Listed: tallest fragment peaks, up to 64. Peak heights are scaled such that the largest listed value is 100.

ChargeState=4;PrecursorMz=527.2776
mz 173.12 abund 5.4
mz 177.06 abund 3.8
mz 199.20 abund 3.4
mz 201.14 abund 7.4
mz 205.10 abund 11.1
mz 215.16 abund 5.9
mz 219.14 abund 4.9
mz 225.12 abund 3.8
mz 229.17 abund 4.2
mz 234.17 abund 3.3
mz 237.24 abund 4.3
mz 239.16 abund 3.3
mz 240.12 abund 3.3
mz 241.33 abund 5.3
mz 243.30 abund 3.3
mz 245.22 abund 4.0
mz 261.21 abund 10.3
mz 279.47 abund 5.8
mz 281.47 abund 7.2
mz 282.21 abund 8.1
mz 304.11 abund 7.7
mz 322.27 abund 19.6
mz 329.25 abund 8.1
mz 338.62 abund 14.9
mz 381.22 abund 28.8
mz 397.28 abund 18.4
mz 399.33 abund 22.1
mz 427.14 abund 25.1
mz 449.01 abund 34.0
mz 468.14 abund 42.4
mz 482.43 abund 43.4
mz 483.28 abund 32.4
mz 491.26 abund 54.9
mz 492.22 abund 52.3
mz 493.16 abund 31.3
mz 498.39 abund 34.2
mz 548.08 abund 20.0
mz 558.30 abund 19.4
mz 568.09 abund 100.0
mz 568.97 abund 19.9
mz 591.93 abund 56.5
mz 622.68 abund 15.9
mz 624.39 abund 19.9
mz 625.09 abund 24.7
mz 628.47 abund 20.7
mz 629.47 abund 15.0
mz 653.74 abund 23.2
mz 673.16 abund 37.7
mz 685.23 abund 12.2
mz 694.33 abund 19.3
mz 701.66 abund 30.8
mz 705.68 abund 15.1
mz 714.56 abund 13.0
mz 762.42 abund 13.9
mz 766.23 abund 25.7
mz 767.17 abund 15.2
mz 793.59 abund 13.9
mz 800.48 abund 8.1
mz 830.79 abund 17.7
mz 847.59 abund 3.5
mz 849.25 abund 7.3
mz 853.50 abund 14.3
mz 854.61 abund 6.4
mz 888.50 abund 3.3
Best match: FGEIEEGPLGLDKYTGRPK
ID confidence: 99%
PTMs: none | Elemental formula: C95H148N24O30 | Monoisotopic mass: 2105.0793 Da | Share of listed intensity explained: 36% | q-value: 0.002 | From protein: UBP1-associated protein 2A (UBA2A, Q9LES2) | Location: 268-286 | Species: Arabidopsis thaliana | Observed mass: 2105.081 Da | Order taken from the database: F1-G2, G10-Y14, G16-K19
What each peak is: 177.06 a2, 205.10 b2, 229.17 y4++, 449.01 y12+++, 468.14 y13+++, 558.30 y5, 568.09 y10++, 591.93 y16+++, 624.39 y11++, 673.16 y12++, 701.66 y13++, 762.42 b7, 766.23 y14++ or b14-H2O++, 830.79 y15++

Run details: The sample material stems from Arabidopsis thaliana. Peptides were generated by digestion with trypsin. Instrument = LTQ Orbitrap Velos. MS2 resolution: low (0.5 m/z tolerance).